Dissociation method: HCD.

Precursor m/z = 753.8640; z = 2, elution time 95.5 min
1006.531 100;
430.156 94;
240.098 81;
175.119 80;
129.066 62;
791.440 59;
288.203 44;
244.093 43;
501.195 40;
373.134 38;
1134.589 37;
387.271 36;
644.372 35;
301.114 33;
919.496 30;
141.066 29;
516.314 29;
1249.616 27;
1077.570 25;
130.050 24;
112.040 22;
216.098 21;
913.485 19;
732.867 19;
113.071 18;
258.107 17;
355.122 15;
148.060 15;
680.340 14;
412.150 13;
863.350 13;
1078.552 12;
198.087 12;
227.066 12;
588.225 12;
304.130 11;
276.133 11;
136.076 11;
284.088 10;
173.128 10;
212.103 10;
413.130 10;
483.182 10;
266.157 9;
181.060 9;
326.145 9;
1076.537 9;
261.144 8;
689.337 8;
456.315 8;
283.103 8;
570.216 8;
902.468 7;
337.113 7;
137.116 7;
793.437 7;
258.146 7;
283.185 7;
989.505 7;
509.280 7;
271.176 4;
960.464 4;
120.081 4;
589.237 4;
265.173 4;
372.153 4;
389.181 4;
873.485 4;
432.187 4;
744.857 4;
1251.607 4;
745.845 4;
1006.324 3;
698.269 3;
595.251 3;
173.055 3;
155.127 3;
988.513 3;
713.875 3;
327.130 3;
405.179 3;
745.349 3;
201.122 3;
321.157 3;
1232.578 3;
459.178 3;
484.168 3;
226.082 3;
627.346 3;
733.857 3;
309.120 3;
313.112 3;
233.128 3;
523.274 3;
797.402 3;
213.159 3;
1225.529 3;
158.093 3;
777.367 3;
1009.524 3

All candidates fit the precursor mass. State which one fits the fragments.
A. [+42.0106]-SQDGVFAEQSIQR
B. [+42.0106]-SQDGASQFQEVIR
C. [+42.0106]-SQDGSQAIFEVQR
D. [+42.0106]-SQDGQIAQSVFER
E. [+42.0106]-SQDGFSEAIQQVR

Best fit: B

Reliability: 99%
Annotated peaks: Imm-F 120.081; int(GA) 129.066; b1 130.050; y1-NH3 158.093; int(DG) 173.055; y1 175.119; int(SQ-H2O) 198.087; int(VI) 213.159; int(SQ) 216.098; b2-H2O 240.098; int(QD) 244.093; b2 258.107; y2-NH3 271.176; int(QF) 276.133; y2 288.203; int(QDG) 301.114; b3-H2O 355.122; int(QDGA) 372.153; b3 373.134; y3 387.271; int(FQE) 405.179; b4-H2O 412.150; b4-NH3 413.130; b4 430.156; b5-H2O 483.182; b5-NH3 484.168; b5 501.195; y4 516.314; b6-H2O 570.216; b6 588.225; y5-NH3 627.346; y5 644.372; y12-H2O^2 680.340; y12^2 689.337; b7-H2O 698.269; precursor-H2O^2 744.857; precursor-NH3^2 745.349; precursor-NH3^2 isotope 745.845; y6 791.440; b8 863.350; y7-NH3 902.468; y7 919.496; y8-H2O 988.513; y8-NH3 989.505; y8 1006.531; y9 1077.570; y10 1134.589; y11-NH3 1232.578; y11 1249.616